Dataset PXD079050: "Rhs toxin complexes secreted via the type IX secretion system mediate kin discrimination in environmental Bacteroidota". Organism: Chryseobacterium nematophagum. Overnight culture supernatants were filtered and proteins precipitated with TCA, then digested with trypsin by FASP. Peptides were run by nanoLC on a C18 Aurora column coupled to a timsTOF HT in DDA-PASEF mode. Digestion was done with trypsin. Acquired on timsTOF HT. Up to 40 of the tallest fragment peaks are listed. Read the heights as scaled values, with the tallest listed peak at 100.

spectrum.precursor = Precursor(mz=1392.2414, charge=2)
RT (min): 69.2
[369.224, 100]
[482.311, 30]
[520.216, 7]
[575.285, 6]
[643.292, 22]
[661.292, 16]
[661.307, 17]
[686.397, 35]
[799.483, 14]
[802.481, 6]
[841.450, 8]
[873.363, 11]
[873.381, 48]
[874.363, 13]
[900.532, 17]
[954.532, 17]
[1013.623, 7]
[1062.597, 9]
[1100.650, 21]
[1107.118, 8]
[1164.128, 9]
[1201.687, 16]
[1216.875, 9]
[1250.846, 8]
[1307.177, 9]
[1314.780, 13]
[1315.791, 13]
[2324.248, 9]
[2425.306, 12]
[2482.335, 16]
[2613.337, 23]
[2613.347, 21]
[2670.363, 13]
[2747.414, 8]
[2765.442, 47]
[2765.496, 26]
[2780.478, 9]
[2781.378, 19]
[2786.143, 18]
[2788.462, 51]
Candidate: IGMGTNSPDPSALLDLTSLTLGFLPPR
Reliability: 50%
Close rivals: IGMGTNSPDPSAILDLTSLTLGFLPPR (50%)
I/L variants: identical fragment masses.
Marked peaks for the leading candidate:
y3 369.224
y4 482.311
y6 686.397
y7 799.483
y8 900.532
y9 1013.623
y10 1100.650
y11 1201.687
y12 1314.780
y22 2324.248
y23 2425.306
y24 2482.335
y25 2613.347
y25^2 1307.177
y26 2670.363
b7 661.292
b9 873.381
b7-H2O 643.292
y12 iso1 1315.791